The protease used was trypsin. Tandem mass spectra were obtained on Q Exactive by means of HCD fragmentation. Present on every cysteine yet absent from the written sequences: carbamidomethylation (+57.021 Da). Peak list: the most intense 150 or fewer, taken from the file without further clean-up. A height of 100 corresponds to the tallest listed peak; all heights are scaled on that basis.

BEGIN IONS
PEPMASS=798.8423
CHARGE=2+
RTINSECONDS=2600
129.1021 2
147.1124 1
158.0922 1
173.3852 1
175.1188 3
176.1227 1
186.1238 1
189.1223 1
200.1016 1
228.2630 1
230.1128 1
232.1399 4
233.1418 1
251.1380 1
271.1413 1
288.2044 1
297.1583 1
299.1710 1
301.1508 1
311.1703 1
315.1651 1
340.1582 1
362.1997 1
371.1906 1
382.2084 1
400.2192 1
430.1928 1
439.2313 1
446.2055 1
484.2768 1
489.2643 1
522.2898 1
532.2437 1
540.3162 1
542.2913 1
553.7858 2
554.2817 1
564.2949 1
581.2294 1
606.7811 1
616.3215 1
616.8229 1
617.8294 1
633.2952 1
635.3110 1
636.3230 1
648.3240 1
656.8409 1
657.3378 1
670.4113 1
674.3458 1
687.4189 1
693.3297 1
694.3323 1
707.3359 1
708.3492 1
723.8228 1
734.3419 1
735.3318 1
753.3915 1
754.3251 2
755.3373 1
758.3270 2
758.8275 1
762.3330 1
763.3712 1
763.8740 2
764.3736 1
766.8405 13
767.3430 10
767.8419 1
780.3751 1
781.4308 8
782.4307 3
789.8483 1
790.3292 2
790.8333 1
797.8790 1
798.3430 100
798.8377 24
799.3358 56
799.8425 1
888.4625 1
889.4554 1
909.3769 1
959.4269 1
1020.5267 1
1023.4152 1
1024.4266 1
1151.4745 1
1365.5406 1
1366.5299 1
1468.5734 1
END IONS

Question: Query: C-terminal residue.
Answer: Arginine (R).

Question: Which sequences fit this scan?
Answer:
#1 KGEMQNM[Oxidation]ETGQDGR	99%

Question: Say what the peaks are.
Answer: 798.8377 is precursor^2; 766.8405 is precursor-CH4SO^2; 767.3430 is precursor-CH4SO^2 isotope; 232.1399 is y2; 175.1188 is y1; 790.3292 is precursor-NH3^2; 1023.4152 is y9; 633.2952 is y6; 1365.5406 is b12; 790.8333 is precursor-NH3^2 isotope; 762.3330 is y7; 1151.4745 is y10; 767.8419 is precursor-CH4SO^2 2nd isotope; 297.1583 is b3-H2O; 1468.5734 is y13; 909.3769 is y8; 532.2437 is y5; 1024.4266 is y9 isotope; 186.1238 is b2; 446.2055 is b4; 233.1418 is y2 isotope; 315.1651 is b3; 158.0922 is y1-NH3; 176.1227 is y1 isotope

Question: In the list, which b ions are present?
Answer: b2, b3, b4 and b12.